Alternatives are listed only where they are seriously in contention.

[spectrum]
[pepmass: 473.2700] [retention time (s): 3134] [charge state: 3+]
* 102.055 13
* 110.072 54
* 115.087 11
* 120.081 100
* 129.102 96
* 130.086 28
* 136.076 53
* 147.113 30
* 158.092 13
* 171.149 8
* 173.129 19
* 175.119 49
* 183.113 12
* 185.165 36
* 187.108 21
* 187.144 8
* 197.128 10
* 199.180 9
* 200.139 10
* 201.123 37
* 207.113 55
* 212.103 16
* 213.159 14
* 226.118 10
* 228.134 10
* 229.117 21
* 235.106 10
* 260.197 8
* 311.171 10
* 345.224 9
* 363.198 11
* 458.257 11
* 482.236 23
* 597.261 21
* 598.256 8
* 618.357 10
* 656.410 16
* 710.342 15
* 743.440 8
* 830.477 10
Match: IVVEFSSPNVAKK [fairly confident]
Modified residues: none; Formula: C65H108N16O19; Monoisotopic mass: 1416.7977 Da; Mass error: -6.7 ppm; Bonds covered: 5 of 12; Organism: Homo sapiens; Observed mass: 1416.788 Da
Ions assigned: 102.055: immonium E, 120.081: immonium F, 129.102: y1-H2O, 130.086: y1-NH3, 147.113: y1, 185.165: a2, 213.159: b2, 311.171: internal PNV, 656.410: y6, 743.440: y7, 830.477: y8

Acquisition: The sample was obtained from Homo sapiens. Recorded for this sample: material: primary fibroblasts; treatment: untreated control; extract: cytoplasmic fraction; method: LC-MS/MS data-dependent, Q Exactive, label-free. The digestion used trypsin. MS2 fragmentation method: HCD.